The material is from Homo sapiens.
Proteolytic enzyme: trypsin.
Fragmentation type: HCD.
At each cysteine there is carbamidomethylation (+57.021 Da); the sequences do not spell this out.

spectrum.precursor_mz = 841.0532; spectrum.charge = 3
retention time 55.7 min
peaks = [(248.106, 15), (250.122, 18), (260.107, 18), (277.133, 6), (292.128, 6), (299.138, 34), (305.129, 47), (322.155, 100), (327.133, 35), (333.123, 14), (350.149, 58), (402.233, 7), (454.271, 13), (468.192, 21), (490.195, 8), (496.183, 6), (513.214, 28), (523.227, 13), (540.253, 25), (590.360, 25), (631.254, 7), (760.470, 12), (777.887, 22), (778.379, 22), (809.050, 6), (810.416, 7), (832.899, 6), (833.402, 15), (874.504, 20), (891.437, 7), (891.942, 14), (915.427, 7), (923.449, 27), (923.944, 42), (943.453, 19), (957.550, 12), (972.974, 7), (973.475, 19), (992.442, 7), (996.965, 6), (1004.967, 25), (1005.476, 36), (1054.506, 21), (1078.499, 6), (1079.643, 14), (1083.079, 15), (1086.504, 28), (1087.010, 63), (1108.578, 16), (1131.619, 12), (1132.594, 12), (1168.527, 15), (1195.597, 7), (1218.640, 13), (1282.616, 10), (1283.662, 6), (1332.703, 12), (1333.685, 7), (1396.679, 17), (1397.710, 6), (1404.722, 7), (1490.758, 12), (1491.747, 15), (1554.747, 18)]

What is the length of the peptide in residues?
21 residues long.

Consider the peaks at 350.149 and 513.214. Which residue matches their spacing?
The spacing of 163.065 matches tyrosine (Y), whose residue mass is 163.063.

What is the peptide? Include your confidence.
WYYYYQSANSSSM[Oxidation]NGLSSLRK (high)

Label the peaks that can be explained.
322.155 a2
350.149 b2
490.195 int. YYY
513.214 b3
590.360 y5
760.470 y7
777.887 y15(2+)
832.899 y16-H2O(2+)
833.402 y16-NH3(2+)
874.504 y8
891.437 y17-CH4SO(2+)
891.942 y17-CH4SO(2+) isotope
923.449 y17(2+)
923.944 y17(2+) isotope
957.550 y9-CH4SO
972.974 y18-CH4SO(2+)
1004.967 y18(2+)
1005.476 y18(2+) isotope
1054.506 y19-CH4SO(2+)
1086.504 y19(2+)
1087.010 y19(2+) isotope
1108.578 y10
1195.597 y11
1218.640 y12-CH4SO
1396.679 y13
1490.758 y15-CH4SO
1554.747 y15

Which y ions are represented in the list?
y5, y7, y8, y10, y11, y13, y15, y17, y18 and y19.